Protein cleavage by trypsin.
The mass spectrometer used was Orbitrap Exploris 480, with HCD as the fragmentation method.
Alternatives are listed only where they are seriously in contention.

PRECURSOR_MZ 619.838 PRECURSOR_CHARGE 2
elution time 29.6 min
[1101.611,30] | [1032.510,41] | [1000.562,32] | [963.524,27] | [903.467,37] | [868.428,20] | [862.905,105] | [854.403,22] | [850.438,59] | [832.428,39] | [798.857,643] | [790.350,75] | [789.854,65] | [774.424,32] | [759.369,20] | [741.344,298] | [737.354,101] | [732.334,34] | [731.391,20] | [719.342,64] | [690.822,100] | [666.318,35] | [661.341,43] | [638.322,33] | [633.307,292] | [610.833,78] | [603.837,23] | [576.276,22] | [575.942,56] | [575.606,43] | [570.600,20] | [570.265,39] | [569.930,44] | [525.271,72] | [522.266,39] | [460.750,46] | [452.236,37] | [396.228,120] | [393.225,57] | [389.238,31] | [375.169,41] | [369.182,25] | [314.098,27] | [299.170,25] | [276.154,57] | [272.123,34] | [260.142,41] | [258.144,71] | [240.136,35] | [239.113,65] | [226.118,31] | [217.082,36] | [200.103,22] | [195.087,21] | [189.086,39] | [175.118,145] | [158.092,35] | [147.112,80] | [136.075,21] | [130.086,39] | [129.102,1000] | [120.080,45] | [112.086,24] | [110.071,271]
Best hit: HTEALNALIEK (prob. 99%)
PTMs: none
Molecular formula: C54H91N15O18
Calculated monoisotopic mass: 1237.6667 Da
Explained intensity: 41%
Backbone bonds with an ion: 7 of 10
Neutral mass: 1237.661 Da
Order taken from the database: E3-N6
Matched peaks:
[1101.611,30] y10 | [1032.510,41] ? | [1000.562,32] y9 | [963.524,27] b9 | [903.467,37] ? | [868.428,20] ? | [862.905,105] ? | [854.403,22] ? | [850.438,59] b8 | [832.428,39] b8-H2O | [798.857,643] ? | [790.350,75] ? | [789.854,65] ? | [774.424,32] ? | [759.369,20] ? | [741.344,298] ? | [737.354,101] b7 | [732.334,34] ? | [731.391,20] ? | [719.342,64] b7-H2O | [690.822,100] ? | [666.318,35] b6 | [661.341,43] ? | [638.322,33] a6 | [633.307,292] ? | [610.833,78] p-H2O^2 | [603.837,23] ? | [576.276,22] ? | [575.942,56] ? | [575.606,43] ? | [570.600,20] ? | [570.265,39] ? | [569.930,44] ? | [525.271,72] ? | [522.266,39] ? | [460.750,46] ? | [452.236,37] ? | [396.228,120] ? | [393.225,57] ? | [389.238,31] y3 | [375.169,41] ? | [369.182,25] b7^2 | [314.098,27] ? | [299.170,25] ALN internal | [276.154,57] y2 | [272.123,34] ? | [260.142,41] ? | [258.144,71] y2-H2O | [240.136,35] ? | [239.113,65] b2 | [226.118,31] ? | [217.082,36] ? | [200.103,22] ? | [195.087,21] ? | [189.086,39] ? | [175.118,145] ? | [158.092,35] ? | [147.112,80] y1 | [136.075,21] ? | [130.086,39] y1-NH3 | [129.102,1000] y1-H2O | [120.080,45] ? | [112.086,24] ? | [110.071,271] H immonium